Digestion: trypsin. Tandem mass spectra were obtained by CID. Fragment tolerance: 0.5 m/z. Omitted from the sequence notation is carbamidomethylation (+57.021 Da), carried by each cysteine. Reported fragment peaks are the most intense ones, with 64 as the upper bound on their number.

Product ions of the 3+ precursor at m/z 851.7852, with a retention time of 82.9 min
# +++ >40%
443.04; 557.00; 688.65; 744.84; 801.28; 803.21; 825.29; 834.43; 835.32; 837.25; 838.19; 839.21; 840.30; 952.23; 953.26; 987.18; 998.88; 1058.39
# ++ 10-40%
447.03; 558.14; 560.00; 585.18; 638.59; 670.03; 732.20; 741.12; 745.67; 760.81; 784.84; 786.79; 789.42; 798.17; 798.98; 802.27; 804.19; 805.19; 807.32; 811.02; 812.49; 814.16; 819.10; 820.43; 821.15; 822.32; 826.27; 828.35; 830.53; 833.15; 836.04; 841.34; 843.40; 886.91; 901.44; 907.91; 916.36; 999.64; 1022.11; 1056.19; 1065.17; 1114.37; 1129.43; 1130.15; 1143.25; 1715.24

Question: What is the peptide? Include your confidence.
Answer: ALM[Oxidation]DINENPVYVLLNPAINPAQK - 99%

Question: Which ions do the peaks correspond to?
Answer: {"803.21": "b7", "744.84": "b13²⁺", "688.65": "b12²⁺", "838.19": "y8", "801.28": "b14²⁺", "557.00": "y5", "998.88": "b18²⁺", "952.23": "y9", "443.04": "y4", "560.00": "b5", "558.14": "y5 iso1", "804.19": "b7 iso1", "670.03": "y6", "821.15": "y8-NH3", "1056.19": "b19²⁺", "819.10": "y15²⁺", "741.12": "y7", "447.03": "b4", "638.59": "b11²⁺"}